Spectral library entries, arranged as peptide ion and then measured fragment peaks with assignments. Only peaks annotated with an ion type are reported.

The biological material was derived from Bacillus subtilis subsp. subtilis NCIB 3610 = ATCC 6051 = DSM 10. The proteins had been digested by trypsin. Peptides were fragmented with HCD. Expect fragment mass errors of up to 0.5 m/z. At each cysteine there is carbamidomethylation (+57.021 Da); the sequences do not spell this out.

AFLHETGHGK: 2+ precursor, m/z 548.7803
201.01  89 [b2-H2O]
204.17  371 [y2]
219.14  757 [b2]
332.23  219 [b3]
341.11  193 [y3]
383.23  1000 [y7^2]
398.22  196 [y4]
439.84  777 [y8^2]
441.19  152 [a4]
469.16  243 [b4]
499.24  384 [y5]
513.26  398 [y9^2]
540.03  626 [prec-H2O^2]
598.11  124 [b5]
628.40  715 [y6]
765.26  862 [y7]
766.35  272 [y7 M+1]
878.33  353 [y8]
879.53  117 [y8 M+1]
893.27  115 [b8]
Assignment confidence: 0.99

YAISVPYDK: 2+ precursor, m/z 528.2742
207.15  587 [a2]
235.10  478 [b2]
244.08  22 [y2-H2O]
262.13  168 [y2]
348.07  29 [b3]
417.19  37 [b4-H2O]
425.14  64 [y3]
435.16  30 [b4]
504.18  64 [y4-H2O]
522.17  1000 [y4]
523.13  233 [y4 M+1]
621.22  136 [y5]
622.24  30 [y5 M+1]
708.27  350 [y6]
709.22  104 [y6 M+1]
821.38  384 [y7]
822.47  116 [y7 M+1]
892.35  136 [y8]
893.37  61 [y8 M+1]
Assignment confidence: 0.99

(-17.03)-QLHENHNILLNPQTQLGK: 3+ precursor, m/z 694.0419
204.14  62 [y2]
300.16  78 [y3-NH3]
317.09  86 [y3]
362.13  49 [b3]
371.57  169 [b6^2]
386.40  81 [y7^2]
428.55  1000 [b7^2]
485.15  385 [b8^2]
541.70  144 [b9^2]
546.23  86 [y5]
742.35  54 [b6]
771.32  212 [y7]
772.29  83 [y7 M+1]
856.29  80 [b7]
885.47  66 [y8]
969.38  51 [b8]
1082.49  35 [b9]
Assignment confidence: 0.90

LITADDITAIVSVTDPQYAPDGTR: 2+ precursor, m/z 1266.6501
227.31  122 [b2]
310.19  68 [b3-H2O]
328.33  117 [b3]
333.16  513 [y3]
381.09  98 [b4-H2O]
496.15  69 [b5-H2O]
514.32  126 [b5]
545.22  514 [y5]
546.35  232 [y5 M+1]
599.13  88 [y6-NH3]
601.27  60 [a6]
611.24  165 [b6-H2O]
616.11  227 [y6]
629.24  314 [b6]
724.22  86 [b7-H2O]
779.19  69 [y7]
825.42  75 [b8-H2O]
826.31  97 [b8-NH3]
896.42  122 [b9-H2O]
914.32  167 [b9]
1004.41  1000 [y9]
1027.45  81 [b10]
1119.50  84 [y10]
Assignment confidence: 0.99

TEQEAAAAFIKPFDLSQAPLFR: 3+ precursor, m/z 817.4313
203.06  925 [a2]
231.10  796 [b2]
341.14  212 [b3-H2O]
359.16  468 [b3]
488.14  433 [b4]
489.19  183 [b4 M+1]
515.27  245 [y4-NH3]
532.19  860 [y4]
533.30  243 [y4 M+1]
542.24  193 [b5-NH3]
559.17  200 [b5]
603.30  545 [y5]
604.26  184 [y5 M+1]
646.22  558 [y11^2]
701.34  372 [b7]
709.81  571 [y12^2]
731.24  318 [y6]
840.10  267 [y14^2]
875.97  736 [y15^2]
911.12  455 [y16^2]
931.48  533 [y8]
932.42  331 [y8 M+1]
982.54  1000 [y18^2]
1046.47  442 [y9]
Assignment confidence: 0.99